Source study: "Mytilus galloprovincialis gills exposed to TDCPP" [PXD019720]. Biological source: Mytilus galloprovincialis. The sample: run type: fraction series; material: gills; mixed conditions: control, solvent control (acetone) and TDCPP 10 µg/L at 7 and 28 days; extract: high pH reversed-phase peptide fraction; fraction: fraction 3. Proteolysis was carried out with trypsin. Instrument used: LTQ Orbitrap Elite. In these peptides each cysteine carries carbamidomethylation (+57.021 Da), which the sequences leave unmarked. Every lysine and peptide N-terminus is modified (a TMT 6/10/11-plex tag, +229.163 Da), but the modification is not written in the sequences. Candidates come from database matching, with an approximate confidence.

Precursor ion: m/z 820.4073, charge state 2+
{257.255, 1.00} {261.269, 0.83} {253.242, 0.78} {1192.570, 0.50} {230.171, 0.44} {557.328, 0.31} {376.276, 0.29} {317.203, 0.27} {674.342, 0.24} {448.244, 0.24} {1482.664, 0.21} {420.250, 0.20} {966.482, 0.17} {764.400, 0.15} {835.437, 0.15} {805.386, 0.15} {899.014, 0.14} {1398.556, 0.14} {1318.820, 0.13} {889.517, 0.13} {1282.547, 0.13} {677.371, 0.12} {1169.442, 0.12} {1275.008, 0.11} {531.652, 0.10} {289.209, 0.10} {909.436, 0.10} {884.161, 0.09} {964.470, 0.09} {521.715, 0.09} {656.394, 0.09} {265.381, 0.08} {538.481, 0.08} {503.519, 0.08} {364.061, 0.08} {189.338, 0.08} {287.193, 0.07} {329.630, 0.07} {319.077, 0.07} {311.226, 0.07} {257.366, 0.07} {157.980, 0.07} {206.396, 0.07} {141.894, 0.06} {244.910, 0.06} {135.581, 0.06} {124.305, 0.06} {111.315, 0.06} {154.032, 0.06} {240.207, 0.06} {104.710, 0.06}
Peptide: SMPEMASGEDK
How sure: very strong, 99%
Other candidates: none close
PTMs: only the fixed ones; Calculated mass: 1638.7999 Da; Mass error: +0.1 ppm; Intensity explained: 34%
Peak annotations:
| m/z | ion |
|---|---|
| 230.171 | tag ion |
| 289.209 | a1 |
| 317.203 | b1 |
| 376.276 | y1 |
| 420.250 | a2 |
| 448.244 | b2 |
| 674.342 | b4 |
| 677.371 | y4 |
| 764.400 | y5 |
| 805.386 | b5 |
| 835.437 | y6 |
| 966.482 | y7 |
| 1192.570 | y9 |